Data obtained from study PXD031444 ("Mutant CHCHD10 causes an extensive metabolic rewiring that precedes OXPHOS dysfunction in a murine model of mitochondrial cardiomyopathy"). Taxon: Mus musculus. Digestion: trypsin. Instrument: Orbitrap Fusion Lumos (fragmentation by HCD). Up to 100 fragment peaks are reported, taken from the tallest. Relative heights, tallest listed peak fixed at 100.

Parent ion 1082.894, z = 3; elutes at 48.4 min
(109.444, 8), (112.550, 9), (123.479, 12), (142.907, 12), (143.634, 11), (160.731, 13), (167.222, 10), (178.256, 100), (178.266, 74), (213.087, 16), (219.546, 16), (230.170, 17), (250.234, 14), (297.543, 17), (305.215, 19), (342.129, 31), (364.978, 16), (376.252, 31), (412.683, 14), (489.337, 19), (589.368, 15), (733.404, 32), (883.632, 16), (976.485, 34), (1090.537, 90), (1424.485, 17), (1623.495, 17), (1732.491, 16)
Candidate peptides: {"(+304.21)-AIEDEGGNPDEIEVTSEC(+57.02)NK(+304.21)K(+304.21)": "good, 90%"}
Mods: a TMTpro tag on the N-terminus, carbamidomethylation on C18, a TMTpro tag on K20 and a TMTpro tag on K21; Monoisotopic mass: 3245.6543 Da; Cleavages seen: 6 of 20; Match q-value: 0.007; From protein: Scaffold attachment factor B1 (Safb, D3YXK2); Residues: 64-84; Species: Mus musculus; Residues the ladder does not order: E3-D4, E5-G7, P9-N19
Interpreted peaks:
| m/z | ion |
|---|---|
| 883.632 | y2 |
| 376.252 | b1 |
| 489.337 | b2 |
| 733.404 | b4 |
| 976.485 | b7 |
| 1090.537 | b8 |
| 342.129 | int. PDE |
| 305.215 | whole tag |